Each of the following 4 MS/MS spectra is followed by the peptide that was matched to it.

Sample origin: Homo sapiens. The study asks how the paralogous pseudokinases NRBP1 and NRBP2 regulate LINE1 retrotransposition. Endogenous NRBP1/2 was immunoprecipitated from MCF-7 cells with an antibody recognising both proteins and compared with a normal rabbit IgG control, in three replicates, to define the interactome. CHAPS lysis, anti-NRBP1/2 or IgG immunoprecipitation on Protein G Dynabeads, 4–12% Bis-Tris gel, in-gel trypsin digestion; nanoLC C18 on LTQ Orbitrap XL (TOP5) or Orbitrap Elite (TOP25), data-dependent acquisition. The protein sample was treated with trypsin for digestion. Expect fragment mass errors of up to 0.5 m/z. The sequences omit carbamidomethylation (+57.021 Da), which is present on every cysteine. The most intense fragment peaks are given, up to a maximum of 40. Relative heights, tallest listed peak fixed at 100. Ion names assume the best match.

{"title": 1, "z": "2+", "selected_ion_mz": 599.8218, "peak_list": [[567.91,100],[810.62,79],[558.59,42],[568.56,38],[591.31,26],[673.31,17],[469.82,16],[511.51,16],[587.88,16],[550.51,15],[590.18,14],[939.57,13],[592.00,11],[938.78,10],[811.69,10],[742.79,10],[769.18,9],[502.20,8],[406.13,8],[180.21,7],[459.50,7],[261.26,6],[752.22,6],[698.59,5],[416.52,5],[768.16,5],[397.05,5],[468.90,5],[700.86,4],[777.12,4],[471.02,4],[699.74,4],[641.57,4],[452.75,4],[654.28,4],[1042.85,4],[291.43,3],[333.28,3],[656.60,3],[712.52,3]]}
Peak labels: 810.62 -> y7, 558.59 -> y5, 591.31 -> prec-H2O^2, 673.31 -> y6, 469.82 -> y8^2, 938.78 -> y8, 811.69 -> y7 M+1, 406.13 -> y7^2, 459.50 -> y4, 261.26 -> b2, 641.57 -> b5, 656.60 -> y6-NH3, 712.52 -> a6
Possible peptides:
* LM[Oxidation]KHDVNLGR [99%]

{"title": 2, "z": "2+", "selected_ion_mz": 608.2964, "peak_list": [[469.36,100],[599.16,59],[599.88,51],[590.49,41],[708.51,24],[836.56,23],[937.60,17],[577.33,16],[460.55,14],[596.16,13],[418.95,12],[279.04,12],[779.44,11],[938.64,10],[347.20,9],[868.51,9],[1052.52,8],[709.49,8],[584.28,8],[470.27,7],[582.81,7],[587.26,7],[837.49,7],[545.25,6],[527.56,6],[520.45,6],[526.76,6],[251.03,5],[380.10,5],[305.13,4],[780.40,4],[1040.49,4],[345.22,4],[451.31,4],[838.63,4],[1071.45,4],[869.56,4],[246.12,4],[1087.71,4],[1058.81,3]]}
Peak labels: 469.36 -> y10^2, 599.16 -> prec-H2O^2, 708.51 -> y7, 836.56 -> y9, 937.60 -> y10, 577.33 -> b6-H2O, 460.55 -> y10-H2O^2, 279.04 -> b2, 779.44 -> y8, 938.64 -> y10 M+1, 1052.52 -> y11, 709.49 -> y7 M+1, 837.49 -> y9 M+1, 520.45 -> y5, 251.03 -> a2, 380.10 -> b3, 780.40 -> y8 M+1, 345.22 -> y3-NH3
Possible peptides:
* YDTGASTTGSKK [99%]

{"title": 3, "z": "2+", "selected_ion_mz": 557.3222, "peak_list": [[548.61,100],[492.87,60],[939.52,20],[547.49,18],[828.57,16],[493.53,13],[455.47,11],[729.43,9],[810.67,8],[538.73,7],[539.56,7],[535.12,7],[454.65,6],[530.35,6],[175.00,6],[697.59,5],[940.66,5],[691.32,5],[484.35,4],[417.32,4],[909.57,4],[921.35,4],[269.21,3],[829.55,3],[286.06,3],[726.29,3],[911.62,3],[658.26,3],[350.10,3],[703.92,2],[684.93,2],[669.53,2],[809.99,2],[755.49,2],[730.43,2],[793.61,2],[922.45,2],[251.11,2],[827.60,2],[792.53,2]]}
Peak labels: 548.61 -> prec-H2O^2, 492.87 -> y8^2, 939.52 -> b8, 828.57 -> y7, 729.43 -> y6, 810.67 -> b7, 530.35 -> y4, 175.00 -> y1, 697.59 -> b6, 940.66 -> b8 M+1, 417.32 -> y3, 269.21 -> b2-NH3, 829.55 -> y7 M+1, 911.62 -> a8, 658.26 -> y5, 730.43 -> y6 M+1, 793.61 -> b7-NH3, 792.53 -> b7-H2O
Possible peptides:
* ERVAQLLER [99%]

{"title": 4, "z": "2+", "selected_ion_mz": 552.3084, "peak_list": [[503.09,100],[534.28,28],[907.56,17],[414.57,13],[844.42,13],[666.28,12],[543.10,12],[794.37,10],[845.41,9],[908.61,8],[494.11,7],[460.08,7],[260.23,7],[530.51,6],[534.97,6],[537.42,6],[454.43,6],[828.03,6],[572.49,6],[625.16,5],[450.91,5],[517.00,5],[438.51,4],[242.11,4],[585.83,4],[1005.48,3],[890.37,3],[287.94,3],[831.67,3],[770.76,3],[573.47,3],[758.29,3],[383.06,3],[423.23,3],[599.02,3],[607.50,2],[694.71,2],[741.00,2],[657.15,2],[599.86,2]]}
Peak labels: 503.09 -> y4, 907.56 -> y7, 844.42 -> b7, 666.28 -> y5, 543.10 -> prec-H2O^2, 794.37 -> y6, 845.41 -> b7 M+1, 908.61 -> y7 M+1, 260.23 -> y2, 454.43 -> y7^2, 242.11 -> y2-H2O, 890.37 -> y7-NH3
Possible peptides:
* VPLQYNELK [99%]